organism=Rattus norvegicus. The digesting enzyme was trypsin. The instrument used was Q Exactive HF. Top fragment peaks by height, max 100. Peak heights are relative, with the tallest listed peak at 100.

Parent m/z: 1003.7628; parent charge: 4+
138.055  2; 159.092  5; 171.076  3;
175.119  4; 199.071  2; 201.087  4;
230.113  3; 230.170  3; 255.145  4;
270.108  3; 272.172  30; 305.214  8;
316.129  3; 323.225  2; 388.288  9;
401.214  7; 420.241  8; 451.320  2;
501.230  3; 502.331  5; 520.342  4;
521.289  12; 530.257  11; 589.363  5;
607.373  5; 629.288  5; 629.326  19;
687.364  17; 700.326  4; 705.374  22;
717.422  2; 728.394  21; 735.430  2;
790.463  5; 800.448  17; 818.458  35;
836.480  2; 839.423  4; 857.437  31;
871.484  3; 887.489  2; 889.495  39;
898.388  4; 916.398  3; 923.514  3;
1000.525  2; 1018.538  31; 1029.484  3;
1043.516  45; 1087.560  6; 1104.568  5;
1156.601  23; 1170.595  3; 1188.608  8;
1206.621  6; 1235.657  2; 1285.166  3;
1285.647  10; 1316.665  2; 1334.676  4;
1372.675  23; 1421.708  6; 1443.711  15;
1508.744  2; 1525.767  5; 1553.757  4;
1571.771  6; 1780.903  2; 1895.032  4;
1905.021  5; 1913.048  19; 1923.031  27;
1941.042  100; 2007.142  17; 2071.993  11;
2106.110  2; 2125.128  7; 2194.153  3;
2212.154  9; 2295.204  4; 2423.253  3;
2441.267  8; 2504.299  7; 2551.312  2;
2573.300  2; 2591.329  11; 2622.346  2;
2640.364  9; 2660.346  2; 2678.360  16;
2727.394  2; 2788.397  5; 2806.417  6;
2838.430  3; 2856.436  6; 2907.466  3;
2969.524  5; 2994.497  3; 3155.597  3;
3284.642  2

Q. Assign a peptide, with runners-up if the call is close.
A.
1. (+304.21)-DTPSLAESTQSSK(+304.21)PSSTQQASELWEVVEEPR (very high, 99%)

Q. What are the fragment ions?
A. imm(W) (159.092) | y1 (175.119) | internal-AE (201.087) | internal-TQ (230.113) | y2-NH3 (255.145) | y2 (272.172) | tag ion (305.214) | internal-WE (316.129) | y3 (401.214) | b1 (420.241) | internal-PSSTQ (501.230) | internal-SK(+304.21)-H2O (502.331) | internal-SK(+304.21) (520.342) | b2 (521.289) | y4 (530.257) | internal-SSK(+304.21)-H2O (589.363) | internal-SSK(+304.21) (607.373) | internal-PSSTQQ (629.288) | y5 (629.326) | b4-H2O (687.364) | b4 (705.374) | y6 (728.394) | internal-QSSK(+304.21) (735.430) | a5 (790.463) | b5-H2O (800.448) | b5 (818.458) | y7-H2O (839.423) | y7 (857.437) | b6-H2O (871.484) | b6 (889.495) | b7-H2O (1000.525) | b7 (1018.538) | y8 (1043.516) | b8-H2O (1087.560) | y9 (1156.601) | b9-H2O (1188.608) | b9 (1206.621) | b19++ (1285.166) | y10 (1285.647) | b10-H2O (1316.665) | b10 (1334.676) | y11 (1372.675) | b11 (1421.708) | y12 (1443.711) | b12 (1508.744) | y13-H2O (1553.757) | y13 (1571.771) | a13 (1913.048) | b13-H2O (1923.031) | b13 (1941.042) | y18 (2071.993) | b15 (2125.128) | b16-H2O (2194.153) | b16 (2212.154) | b17-H2O (2295.204) | b18-H2O (2423.253) | b18 (2441.267) | y19 (2504.299) | b19-H2O (2551.312) | y20-H2O (2573.300) | y20 (2591.329) | b20-H2O (2622.346) | b20 (2640.364) | y21-H2O (2660.346) | y21 (2678.360) | b21 (2727.394) | y22-H2O (2788.397) | y22 (2806.417) | b22-H2O (2838.430) | b22 (2856.436) | y23 (2907.466) | b23 (2969.524) | y24 (2994.497) | b24 (3155.597) | b25 (3284.642)